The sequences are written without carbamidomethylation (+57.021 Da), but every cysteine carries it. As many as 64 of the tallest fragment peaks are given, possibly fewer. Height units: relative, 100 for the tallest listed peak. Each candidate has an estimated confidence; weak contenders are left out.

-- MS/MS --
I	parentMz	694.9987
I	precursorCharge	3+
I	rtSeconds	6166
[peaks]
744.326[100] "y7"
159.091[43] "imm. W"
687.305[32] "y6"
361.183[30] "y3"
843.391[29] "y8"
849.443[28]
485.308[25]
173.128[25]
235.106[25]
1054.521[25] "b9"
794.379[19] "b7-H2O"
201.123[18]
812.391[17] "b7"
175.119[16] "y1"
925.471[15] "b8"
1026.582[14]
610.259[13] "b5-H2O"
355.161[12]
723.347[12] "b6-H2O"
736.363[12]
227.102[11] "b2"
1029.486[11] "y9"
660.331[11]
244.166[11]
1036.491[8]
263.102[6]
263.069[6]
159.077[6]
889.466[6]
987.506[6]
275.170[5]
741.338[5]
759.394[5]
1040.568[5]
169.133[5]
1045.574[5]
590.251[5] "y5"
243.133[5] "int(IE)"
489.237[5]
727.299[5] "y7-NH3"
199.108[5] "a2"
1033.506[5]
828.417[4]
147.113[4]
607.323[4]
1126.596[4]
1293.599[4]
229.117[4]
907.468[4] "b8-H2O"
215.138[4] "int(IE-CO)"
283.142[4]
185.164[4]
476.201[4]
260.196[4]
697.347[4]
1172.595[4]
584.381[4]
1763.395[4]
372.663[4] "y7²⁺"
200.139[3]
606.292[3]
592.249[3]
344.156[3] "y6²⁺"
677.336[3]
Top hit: EPHTYLAIEWVGPNDGER
Estimated confidence: high
Other candidates: none in contention
Modifications: none
Share of listed intensity explained: 55%
Backbone bonds with an ion: 10 of 17
Source protein: DUOX (MEDL_49121, A0A8S3TS27)
Position in protein: 160-177
Protein's organism: Mytilus edulis
Order not shown by the fragments: E1-P2, H3-A7, N14-D15, G16-E17

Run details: The sample material stems from Mytilus edulis. Experimental condition: material: digestive gland mitochondria; extract: phosphoprotein enrichment; treatment: hypoxia-reoxygenation (10 min anoxia, 15 min reoxygenation). Proteins were cut into peptides with trypsin. The mass spectrometer used for acquisition was Q Exactive.